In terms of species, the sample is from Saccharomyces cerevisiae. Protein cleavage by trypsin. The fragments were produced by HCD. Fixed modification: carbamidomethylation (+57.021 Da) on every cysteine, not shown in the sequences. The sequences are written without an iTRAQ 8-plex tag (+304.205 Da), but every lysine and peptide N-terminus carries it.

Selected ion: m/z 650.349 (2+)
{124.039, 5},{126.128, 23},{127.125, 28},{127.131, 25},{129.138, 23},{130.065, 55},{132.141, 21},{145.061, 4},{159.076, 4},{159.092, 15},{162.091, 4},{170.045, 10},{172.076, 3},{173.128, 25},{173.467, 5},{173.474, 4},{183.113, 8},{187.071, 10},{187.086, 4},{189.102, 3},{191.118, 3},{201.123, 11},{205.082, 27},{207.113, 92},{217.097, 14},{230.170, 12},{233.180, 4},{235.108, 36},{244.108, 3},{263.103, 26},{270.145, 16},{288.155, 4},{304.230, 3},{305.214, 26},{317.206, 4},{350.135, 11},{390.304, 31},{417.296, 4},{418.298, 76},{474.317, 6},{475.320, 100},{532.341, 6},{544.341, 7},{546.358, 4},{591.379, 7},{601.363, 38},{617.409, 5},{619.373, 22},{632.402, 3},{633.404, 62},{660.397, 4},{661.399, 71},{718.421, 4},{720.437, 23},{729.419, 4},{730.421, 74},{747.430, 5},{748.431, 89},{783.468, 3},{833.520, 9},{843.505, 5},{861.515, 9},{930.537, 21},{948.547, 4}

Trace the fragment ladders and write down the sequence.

Since the precursor at m/z 650.349 has charge 2+, its neutral mass is 1298.683 Da.

b ladder (N-terminus first), start = proton (1.007):
b1 418.298: +417.291 = L/I with the terminal +304.21
b2 475.320: +57.022 = G
b3 661.399: +186.079 = W
b4 748.431: +87.032 = S
b5 861.515: +113.084 = L/I
b6 948.547: +87.032 = S
What remains between the final b ion and the whole peptide (MH+, less water)? 333.13 = a gap that fits F + W, or M(+15.99) + W (order open)

What the steps support is LGWSLS{333.13}; they leave the rest open. I and L are not distinguished.

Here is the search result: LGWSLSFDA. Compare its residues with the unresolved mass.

333.13 Da is FDA, whose residues add up to 333.132.
The whole peptide comes to 1298.681 Da, against 1298.683 measured.

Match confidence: 0.99
Peak identities:
ion	m/z
Imm-W	159.092
internal-SL-CO	173.128
internal-SL-H2O	183.113
y(2)-H2O	187.071
internal-SL	201.123
y(2)	205.082
internal-SF-CO	207.113
internal-SF-H2O	217.097
internal-SF	235.108
internal-GW	244.108
internal-FD	263.103
internal-SLS-H2O	270.145
internal-SLS	288.155
intact tag	305.214
internal-SFD	350.135
a(1)	390.304
b(1)	418.298
b(2)	475.320
a(3)	633.404
b(3)	661.399
a(4)	720.437
b(4)-H2O	730.421
b(4)	748.431
a(5)	833.520
b(5)-H2O	843.505
b(5)	861.515
b(6)-H2O	930.537
b(6)	948.547